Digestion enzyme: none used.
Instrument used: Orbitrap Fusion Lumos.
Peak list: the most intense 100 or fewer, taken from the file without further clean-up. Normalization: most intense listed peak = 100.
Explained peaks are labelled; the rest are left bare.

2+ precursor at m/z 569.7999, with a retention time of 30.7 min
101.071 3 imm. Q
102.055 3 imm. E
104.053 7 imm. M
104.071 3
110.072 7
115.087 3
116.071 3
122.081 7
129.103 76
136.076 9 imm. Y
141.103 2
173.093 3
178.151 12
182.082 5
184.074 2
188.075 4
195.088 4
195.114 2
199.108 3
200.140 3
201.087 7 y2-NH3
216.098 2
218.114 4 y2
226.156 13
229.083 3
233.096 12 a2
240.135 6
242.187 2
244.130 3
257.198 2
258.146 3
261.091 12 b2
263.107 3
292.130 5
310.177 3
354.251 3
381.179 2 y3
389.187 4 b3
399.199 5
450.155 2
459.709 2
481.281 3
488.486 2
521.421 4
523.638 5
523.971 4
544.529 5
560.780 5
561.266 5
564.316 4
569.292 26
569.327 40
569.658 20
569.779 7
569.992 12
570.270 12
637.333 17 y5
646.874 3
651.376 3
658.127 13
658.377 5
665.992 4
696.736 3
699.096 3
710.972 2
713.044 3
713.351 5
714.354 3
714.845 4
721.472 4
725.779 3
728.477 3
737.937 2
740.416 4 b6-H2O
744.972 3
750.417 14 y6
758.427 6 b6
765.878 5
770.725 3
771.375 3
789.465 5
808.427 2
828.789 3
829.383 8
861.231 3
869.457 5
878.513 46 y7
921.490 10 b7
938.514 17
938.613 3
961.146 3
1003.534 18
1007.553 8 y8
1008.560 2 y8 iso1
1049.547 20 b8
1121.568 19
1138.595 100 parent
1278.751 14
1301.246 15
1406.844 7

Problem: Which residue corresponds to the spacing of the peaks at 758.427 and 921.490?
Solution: For a gap of 163.063, the match is tyrosine (Y), with residue mass 163.063.

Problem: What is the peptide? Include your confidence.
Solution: MEKIKQYQA, 99%

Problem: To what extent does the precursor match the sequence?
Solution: The expected m/z is 569.7999, making the error 0.0 ppm.

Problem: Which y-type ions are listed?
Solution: y2, y3, y5, y6, y7 and y8.